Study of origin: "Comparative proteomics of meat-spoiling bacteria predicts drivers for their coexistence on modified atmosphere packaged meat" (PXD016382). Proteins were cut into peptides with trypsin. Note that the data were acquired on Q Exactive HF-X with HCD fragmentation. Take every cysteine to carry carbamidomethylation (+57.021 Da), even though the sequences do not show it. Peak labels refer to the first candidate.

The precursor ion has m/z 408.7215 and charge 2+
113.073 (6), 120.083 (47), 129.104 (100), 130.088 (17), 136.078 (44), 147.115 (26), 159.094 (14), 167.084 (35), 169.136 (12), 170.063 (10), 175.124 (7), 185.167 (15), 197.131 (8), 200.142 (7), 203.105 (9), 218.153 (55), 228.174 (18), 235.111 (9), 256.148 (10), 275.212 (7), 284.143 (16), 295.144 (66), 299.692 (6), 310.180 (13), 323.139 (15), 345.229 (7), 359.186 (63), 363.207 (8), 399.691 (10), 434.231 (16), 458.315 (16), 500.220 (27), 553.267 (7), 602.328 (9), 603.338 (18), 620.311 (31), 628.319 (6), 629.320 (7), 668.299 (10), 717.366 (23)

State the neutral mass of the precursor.
815.428 Da, which is the difference m/z − 1.00728 multiplied by 2.

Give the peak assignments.
m/z 147.115: y_1 +K
m/z 218.153: y_2 +A
m/z 434.231: y_4 +TD
m/z 620.311: y_5 +W
m/z 717.366: y_6 +P
m/z 359.186: y_6++
m/z 197.131: b_2 +VP
m/z 129.104: y_1-H2O
m/z 130.088: y_1-NH3
m/z 200.142: y_2-H2O
m/z 169.136: a_2
m/z 500.220: int(PWTD)
m/z 159.094: imm W

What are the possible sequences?
VPWTDAK [99%]

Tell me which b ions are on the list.
b2.

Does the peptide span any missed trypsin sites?
None.

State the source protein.
Glutamate dehydrogenase (gdhA, A0AAW8R8L9, Carnobacterium divergens), residues 66 to 72 (other genes whose proteins hold it: 1).

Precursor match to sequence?
Referenced to the computed m/z of 408.7162, the error is +13.1 ppm.